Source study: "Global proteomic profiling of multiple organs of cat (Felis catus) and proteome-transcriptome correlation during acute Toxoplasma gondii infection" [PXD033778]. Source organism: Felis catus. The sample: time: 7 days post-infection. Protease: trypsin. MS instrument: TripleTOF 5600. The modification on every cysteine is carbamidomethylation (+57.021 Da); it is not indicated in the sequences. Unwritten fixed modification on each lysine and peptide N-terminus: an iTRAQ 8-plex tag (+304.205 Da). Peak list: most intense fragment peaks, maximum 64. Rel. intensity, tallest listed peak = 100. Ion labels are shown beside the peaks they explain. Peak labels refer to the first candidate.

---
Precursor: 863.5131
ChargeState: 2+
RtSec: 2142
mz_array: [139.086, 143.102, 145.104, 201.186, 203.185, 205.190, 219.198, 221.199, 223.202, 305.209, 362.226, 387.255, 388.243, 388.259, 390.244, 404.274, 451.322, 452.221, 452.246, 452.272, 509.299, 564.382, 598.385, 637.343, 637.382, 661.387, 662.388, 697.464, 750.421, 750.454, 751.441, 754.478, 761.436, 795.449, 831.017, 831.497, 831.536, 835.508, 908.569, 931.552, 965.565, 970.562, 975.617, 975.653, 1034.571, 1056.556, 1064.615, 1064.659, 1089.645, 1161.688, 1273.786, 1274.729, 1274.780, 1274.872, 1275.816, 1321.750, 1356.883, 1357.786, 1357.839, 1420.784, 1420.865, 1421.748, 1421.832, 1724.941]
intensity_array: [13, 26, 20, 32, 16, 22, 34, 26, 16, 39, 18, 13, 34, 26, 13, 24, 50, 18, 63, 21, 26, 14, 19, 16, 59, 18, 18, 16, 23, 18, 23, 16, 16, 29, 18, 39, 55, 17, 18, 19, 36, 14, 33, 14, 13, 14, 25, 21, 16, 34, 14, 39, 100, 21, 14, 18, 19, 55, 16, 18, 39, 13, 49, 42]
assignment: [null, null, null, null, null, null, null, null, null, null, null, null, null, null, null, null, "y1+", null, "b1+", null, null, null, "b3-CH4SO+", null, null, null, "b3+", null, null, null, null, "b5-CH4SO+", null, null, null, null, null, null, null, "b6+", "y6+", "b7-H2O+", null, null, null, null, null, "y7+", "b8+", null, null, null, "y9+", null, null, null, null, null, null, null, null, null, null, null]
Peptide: M[Oxidation]PIVGLGTWK
ID confidence: 98%
Mods: oxidation on M1; Chemical formula: C66[13C]14H132N18[15N]2O19S; Monoisotopic mass: 1725.0109 Da; Share of listed intensity explained: 22%; Backbone bonds with an ion: 6 of 9; Precursor neutral mass: 1725.012 Da; Order not shown by the fragments: P2-I3, G5-L6, G7-T8